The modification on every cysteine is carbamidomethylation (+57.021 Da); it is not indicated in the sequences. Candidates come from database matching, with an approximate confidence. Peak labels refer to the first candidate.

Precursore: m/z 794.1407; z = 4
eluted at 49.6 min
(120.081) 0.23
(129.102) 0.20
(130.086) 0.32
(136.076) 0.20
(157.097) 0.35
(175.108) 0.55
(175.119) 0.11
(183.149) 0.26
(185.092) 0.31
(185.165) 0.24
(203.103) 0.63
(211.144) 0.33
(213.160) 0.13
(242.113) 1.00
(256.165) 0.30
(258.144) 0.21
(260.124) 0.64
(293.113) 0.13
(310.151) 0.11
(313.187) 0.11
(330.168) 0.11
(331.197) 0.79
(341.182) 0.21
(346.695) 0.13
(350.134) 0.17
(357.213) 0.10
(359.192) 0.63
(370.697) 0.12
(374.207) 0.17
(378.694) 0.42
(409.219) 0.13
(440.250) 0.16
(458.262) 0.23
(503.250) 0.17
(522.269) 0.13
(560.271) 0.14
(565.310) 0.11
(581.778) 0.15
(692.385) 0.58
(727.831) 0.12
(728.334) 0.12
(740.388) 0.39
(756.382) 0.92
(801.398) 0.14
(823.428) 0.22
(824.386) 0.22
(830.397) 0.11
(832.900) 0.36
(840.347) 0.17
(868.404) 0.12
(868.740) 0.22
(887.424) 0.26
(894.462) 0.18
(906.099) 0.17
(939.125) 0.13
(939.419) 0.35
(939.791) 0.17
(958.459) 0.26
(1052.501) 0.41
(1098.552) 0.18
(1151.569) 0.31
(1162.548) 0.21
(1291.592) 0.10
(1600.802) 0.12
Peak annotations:
y1 +R: 175.12
y4 +SIM(ox): 522.27
y5(2+) +H: 330.17
y6 +P: 756.38
y6(2+): 378.69
y7 +M: 887.42
y8 +A: 958.46
y10 +GF: 1162.55
y10(2+): 581.78
y11 +E: 1291.59
y12(2+) +Y: 727.83
y14(2+) +PI: 832.90
y24(3+): 868.40
y25(3+) +L: 906.10
y26(3+) +V: 939.13
b2 +TT: 203.10
b3 +G: 260.12
b4 +V: 359.19
b5 +V: 458.26
y6-CH4SO: 692.39
y6-CH4SO(2+): 346.70
y7-CH4SO: 823.43
y8-CH4SO: 894.46
y10-CH4SO: 1098.55
y14-CH4SO: 1600.80
y14-NH3(2+): 824.39
b2-H2O: 185.09
b3-H2O: 242.11
b4-H2O: 341.18
b5-H2O: 440.25
a2: 175.11
a4: 331.20
internal-GV-CO: 129.10
internal-GV: 157.10
internal-PI-CO: 183.15
internal-VL-CO: 185.17
internal-PI: 211.14
internal-VL: 213.16
internal-GVV: 256.17
internal-TGV: 258.14
internal-YE: 293.11
internal-THA: 310.15
internal-YEG: 350.13
internal-TGVV: 357.21
internal-PIY: 374.21
internal-VTHA: 409.22
internal-PIYE: 503.25
internal-PIYEG: 560.27
imm(F): 120.08
imm(Y): 136.08
y12(2+) M+1: 728.33
y24(3+) M+1: 868.74
Putative peptide: TTGVVLDSGDGVTHAVPIYEGFAMPHSIM(ox)R
Match probability: 98%
Other contenders: none in contention
Molecular formula: C139H217N37O44S2 | Matched intensity: 84% | Measured neutral mass: 3172.534 Da

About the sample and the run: The sample comes from Homo sapiens. Conditions of this sample: run type: fraction series; material: purified dynactin complex from brain; treatment: BS3 crosslinking; dose: 1.5 mM BS3; time: 2 hours crosslinking at 4 °C; extract: peptide size exclusion crosslink enrichment; fraction: SEC fraction 10. Proteins were cut into peptides with trypsin. Measured on Orbitrap Fusion Lumos.